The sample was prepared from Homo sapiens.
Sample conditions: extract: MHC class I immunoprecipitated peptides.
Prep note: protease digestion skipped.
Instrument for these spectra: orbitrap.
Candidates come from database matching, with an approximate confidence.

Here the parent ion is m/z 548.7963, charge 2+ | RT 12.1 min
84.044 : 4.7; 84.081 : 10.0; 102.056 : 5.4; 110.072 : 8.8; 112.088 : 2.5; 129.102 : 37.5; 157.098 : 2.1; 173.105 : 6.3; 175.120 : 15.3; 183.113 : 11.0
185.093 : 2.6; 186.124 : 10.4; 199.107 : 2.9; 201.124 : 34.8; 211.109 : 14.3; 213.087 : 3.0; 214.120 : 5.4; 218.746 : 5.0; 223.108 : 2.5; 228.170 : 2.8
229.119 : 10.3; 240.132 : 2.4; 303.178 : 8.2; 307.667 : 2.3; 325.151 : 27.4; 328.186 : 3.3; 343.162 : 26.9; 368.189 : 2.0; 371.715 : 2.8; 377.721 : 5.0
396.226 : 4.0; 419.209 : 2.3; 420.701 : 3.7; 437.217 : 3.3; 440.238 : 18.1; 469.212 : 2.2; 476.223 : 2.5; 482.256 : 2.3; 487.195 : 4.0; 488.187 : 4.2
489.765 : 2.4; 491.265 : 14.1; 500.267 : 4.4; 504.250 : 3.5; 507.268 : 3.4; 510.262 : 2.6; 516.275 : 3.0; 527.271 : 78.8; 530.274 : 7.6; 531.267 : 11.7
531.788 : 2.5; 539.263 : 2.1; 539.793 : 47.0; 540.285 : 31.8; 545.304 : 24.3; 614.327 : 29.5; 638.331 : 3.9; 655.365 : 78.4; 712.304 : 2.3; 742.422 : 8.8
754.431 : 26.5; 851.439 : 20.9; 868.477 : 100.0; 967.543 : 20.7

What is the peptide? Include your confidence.
EVNVKSHQR, confident, 99%

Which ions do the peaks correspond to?
84.044 imm(E-H2O), 84.081 imm(K-NH3), 102.056 a1, 110.072 imm(H), 112.088 imm(R-NH3), 175.120 y1, 186.124 internal VN-CO, 201.124 a2, 211.109 b2-H2O, 214.120 internal VN, 228.170 internal VK, 229.119 b2, 303.178 y2, 325.151 b3-H2O, 328.186 y5++, 343.162 b3, 377.721 y6++, 440.238 y3, 527.271 y4, 539.793 precursor-H2O++, 540.285 precursor-NH3++, 655.365 y5, 754.431 y6, 868.477 y7, 967.543 y8

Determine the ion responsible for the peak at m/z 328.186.
m/z 328.186: y5++, the last 5 residues (KSHQR), charge 2+.

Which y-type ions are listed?
y1, y2, y3, y4, y5, y6, y7 and y8.